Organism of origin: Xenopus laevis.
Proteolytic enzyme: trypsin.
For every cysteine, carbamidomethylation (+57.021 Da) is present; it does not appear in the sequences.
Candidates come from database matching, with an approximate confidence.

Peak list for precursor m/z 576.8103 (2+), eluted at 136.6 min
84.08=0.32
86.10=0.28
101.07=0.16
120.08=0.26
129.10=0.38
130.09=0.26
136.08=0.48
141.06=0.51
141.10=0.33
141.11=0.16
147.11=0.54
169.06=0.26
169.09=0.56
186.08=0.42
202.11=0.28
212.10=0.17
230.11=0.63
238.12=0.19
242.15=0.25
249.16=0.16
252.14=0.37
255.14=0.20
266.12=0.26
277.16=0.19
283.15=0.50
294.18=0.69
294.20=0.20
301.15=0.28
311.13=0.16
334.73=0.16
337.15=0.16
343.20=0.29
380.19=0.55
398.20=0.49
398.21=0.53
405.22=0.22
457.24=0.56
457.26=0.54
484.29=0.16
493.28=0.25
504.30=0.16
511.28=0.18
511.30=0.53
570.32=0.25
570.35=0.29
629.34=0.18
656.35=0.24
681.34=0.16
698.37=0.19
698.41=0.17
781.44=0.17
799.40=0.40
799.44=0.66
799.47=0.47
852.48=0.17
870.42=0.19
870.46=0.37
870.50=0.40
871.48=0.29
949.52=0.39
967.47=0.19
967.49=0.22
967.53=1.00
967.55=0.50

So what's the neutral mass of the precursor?
With 1.00728 as the proton mass, (m/z − 1.00728) × 2 = 1151.606 Da.

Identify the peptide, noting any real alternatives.
ANPATQIYFK
How sure: near certain

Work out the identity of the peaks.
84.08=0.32 imm. K-NH3
86.10=0.28 imm. L/I
101.07=0.16 imm. Q
120.08=0.26 imm. F
129.10=0.38 y1-H2O
130.09=0.26 y1-NH3
136.08=0.48 imm. Y
141.06=0.51 n/a
141.10=0.33 n/a
141.11=0.16 n/a
147.11=0.54 y1
169.06=0.26 b2-NH3
169.09=0.56 n/a
186.08=0.42 b2
202.11=0.28 n/a
212.10=0.17 n/a
230.11=0.63 n/a
238.12=0.19 n/a
242.15=0.25 n/a
249.16=0.16 n/a
252.14=0.37 n/a
255.14=0.20 a3
266.12=0.26 b3-NH3
277.16=0.19 y2-NH3
283.15=0.50 b3
294.18=0.69 y2
294.20=0.20 n/a
301.15=0.28 internal-ATQ
311.13=0.16 n/a
334.73=0.16 n/a
337.15=0.16 b4-NH3
343.20=0.29 internal-TQI
380.19=0.55 n/a
398.20=0.49 internal-PATQ
398.21=0.53 n/a
405.22=0.22 internal-QIY
457.24=0.56 y3
457.26=0.54 n/a
484.29=0.16 n/a
493.28=0.25 n/a
504.30=0.16 n/a
511.28=0.18 n/a
511.30=0.53 n/a
570.32=0.25 y4
570.35=0.29 n/a
629.34=0.18 n/a
656.35=0.24 n/a
681.34=0.16 y5-NH3
698.37=0.19 y5
698.41=0.17 n/a
781.44=0.17 y6-H2O
799.40=0.40 n/a
799.44=0.66 y6
799.47=0.47 n/a
852.48=0.17 y7-H2O
870.42=0.19 n/a
870.46=0.37 y7
870.50=0.40 n/a
871.48=0.29 n/a
949.52=0.39 y8-H2O
967.47=0.19 n/a
967.49=0.22 n/a
967.53=1.00 y8
967.55=0.50 n/a